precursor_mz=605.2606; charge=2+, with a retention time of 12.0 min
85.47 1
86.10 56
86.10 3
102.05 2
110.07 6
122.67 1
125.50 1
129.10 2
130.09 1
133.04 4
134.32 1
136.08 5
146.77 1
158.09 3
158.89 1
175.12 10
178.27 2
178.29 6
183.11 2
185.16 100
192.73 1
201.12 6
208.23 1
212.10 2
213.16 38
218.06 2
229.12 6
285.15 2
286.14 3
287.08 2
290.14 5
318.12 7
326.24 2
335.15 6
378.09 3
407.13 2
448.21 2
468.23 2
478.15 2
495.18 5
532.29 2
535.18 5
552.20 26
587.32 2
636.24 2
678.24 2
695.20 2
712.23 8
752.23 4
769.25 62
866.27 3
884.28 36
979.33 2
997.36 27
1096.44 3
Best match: LVLDGC(+57.02)GC(+57.02)C(+57.02)R
Probability correct: 99%
Formula: C46H80N16O16S3 | Precursor error: -2.8 ppm | Share of listed intensity explained: 87% | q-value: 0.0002 | Neutral mass: 1208.507 Da | Cleavage: one end was not made by the enzyme | Residues whose order the peaks leave open: none
Fragment assignments:
175.12,y1
335.15,y2
495.18,y3
552.20,y4
712.23,y5
769.25,y6
884.28,y7
997.36,y8
1096.44,y9
213.16,b2
326.24,b3
158.09,y1-17
318.12,y2-17
478.15,y3-17
535.18,y4-17
695.20,y5-17
752.23,y6-17
866.27,y7-18
185.16,a2
201.12,int LD-28
218.06,int GC(+57.02)
229.12,int LD
286.14,int LDG
378.09,int C(+57.02)GC(+57.02)
86.10,imm. L/I
133.04,imm. C(cam)

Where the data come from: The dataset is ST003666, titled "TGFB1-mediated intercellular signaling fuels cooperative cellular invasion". The material is from Homo sapiens. Conditioned media from leader and follower cultures; label-free LC-MS/MS proteomics on Orbitrap Fusion Lumos, searched against human UniProtKB/Swiss-Prot. Proteins were proteolysed with trypsin. Recorded with HCD fragmentation (instrument: Thermo Orbitrap Fusion Lumos Tribrid).